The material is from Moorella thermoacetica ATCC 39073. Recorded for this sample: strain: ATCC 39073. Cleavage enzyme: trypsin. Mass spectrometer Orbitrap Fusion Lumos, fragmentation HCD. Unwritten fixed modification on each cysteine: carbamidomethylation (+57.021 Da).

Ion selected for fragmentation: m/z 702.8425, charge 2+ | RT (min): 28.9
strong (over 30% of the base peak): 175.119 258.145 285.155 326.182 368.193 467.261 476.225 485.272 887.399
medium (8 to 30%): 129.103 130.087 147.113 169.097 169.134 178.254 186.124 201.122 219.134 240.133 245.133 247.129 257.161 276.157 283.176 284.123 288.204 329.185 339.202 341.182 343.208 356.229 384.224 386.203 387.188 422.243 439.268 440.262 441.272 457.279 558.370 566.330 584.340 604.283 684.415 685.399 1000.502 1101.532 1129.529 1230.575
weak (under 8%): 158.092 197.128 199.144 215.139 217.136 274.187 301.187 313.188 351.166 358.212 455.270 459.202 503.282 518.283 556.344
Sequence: RFGDQPADLEEK
Certainty: confident, 99%
Calculated monoisotopic mass: 1403.6681 Da; Precursor error: +1.7 ppm; Cleavages seen: 5 of 11; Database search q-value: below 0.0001; Observed mass: 1403.670 Da
Matched peaks: 147.113 y1 +K, 276.157 y2 +E, 518.283 y4 +LE, 476.225 b4, 604.283 b5 +Q, 887.399 b8 +PAD, 1129.529 b10 +LE, 129.103 y1-H2O, 130.087 y1-NH3, 258.145 y2-H2O, 387.188 y3-H2O, 1230.575 y11-H2O, 459.202 b4-NH3, 1101.532 a10, 284.123 int. PAD